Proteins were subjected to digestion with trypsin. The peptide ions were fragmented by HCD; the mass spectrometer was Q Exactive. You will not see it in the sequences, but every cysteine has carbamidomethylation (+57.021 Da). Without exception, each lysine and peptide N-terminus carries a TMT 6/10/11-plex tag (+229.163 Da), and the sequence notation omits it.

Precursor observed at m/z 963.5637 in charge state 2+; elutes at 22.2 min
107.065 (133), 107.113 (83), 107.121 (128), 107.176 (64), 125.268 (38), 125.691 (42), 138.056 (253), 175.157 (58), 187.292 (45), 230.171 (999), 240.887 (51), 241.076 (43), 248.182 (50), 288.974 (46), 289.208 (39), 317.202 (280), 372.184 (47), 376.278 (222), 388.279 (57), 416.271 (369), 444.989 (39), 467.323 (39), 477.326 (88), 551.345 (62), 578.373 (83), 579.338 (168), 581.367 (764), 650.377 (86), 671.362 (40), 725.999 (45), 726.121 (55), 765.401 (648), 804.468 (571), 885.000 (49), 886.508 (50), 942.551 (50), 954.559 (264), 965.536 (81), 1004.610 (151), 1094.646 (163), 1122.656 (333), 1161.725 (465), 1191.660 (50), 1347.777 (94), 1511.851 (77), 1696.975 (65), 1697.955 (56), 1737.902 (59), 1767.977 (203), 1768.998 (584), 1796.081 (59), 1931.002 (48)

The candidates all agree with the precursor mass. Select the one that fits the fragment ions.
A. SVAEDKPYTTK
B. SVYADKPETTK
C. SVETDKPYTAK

SVYADKPETTK, candidate B. b and y ions with a match: 5 for A, 13 for B and 3 for C.

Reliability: 0.99
Fragment annotation:
- y1, 376.278
- y2, 477.326
- y3, 578.373
- y5, 804.468
- y6, 1161.725
- y6 2+, 581.367
- y8, 1347.777
- b1, 317.202
- b2, 416.271
- b3, 579.338
- b4, 650.377
- b5, 765.401
- b6, 1122.656
- a1, 289.208
- a2, 388.279
- a3, 551.345
- precursor-H2O 2+, 954.559
- intact tag, 230.171